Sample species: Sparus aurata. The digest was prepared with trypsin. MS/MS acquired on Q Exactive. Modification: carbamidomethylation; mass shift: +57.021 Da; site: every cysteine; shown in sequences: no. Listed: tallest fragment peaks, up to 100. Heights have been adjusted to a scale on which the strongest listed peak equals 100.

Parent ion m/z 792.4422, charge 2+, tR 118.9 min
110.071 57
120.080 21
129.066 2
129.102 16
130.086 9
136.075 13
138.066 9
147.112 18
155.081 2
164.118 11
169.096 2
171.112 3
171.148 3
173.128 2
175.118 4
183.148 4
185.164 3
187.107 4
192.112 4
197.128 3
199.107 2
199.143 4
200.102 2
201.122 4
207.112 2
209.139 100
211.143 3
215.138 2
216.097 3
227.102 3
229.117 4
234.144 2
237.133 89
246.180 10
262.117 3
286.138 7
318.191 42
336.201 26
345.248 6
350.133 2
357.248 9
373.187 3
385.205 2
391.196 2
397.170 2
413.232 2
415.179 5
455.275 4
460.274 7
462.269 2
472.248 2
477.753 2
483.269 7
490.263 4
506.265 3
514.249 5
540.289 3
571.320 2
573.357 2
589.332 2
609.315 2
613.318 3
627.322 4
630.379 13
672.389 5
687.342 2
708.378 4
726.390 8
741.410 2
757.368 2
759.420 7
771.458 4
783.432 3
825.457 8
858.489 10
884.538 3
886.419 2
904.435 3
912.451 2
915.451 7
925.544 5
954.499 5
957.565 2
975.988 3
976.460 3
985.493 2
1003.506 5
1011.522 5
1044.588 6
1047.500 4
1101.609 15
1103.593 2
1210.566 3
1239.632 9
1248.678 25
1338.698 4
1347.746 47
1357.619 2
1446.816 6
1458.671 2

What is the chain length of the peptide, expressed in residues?
The peptide has 15 residues.

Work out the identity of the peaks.
y1 +K = 147.112, y2 +V = 246.180, y3 +V = 345.248, y4 +D = 460.274, y5 +L = 573.357, y6 +G = 630.379, y7 +E = 759.420, y8 +V = 858.489, y9 +V = 957.565, y10 +S = 1044.588, y11 +G = 1101.609, y12 +F = 1248.678, y13 +V = 1347.746, y14 +V = 1446.816, b2 +HV = 237.133, b3 +V = 336.201, b4 +F = 483.269, b5 +G = 540.289, b6 +S = 627.322, b7 +V = 726.390, b8 +V = 825.457, b8^2 = 413.232, b9 +E = 954.499, b9^2 = 477.753, b10 +G = 1011.522, b10^2 = 506.265, b12 +LD = 1239.632, b13 +V = 1338.698, y1-18 = 129.102, y1-17 = 130.086, y7-18 = 741.410, b3-18 = 318.191, b6-18 = 609.315, b7-18 = 708.378, a2 = 209.139, a4 = 455.275, parent-18^2 = 783.432, SV-18 internal = 169.096, GL internal = 171.112, VV-28 internal = 171.148, SV internal = 187.107, VV internal = 199.143, VE-28 internal = 201.122, VE internal = 229.117, VEG internal = 286.138, VVEG internal = 385.205, VFGS internal = 391.196, EGLD internal = 415.179, immonium H = 110.071, immonium F = 120.080

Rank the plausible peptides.
HVVFGSVVEGLDVVK 99%
Probable second peptide in the scan: AGANVMQTFTFYASDDKLENR, 3+, precursor 793.37. Ions: b2 = 129.066, y1 = 175.118, b3 = 200.102, y8 = 976.460, y9 = 1047.500, y10 = 1210.566, y12 = 1458.671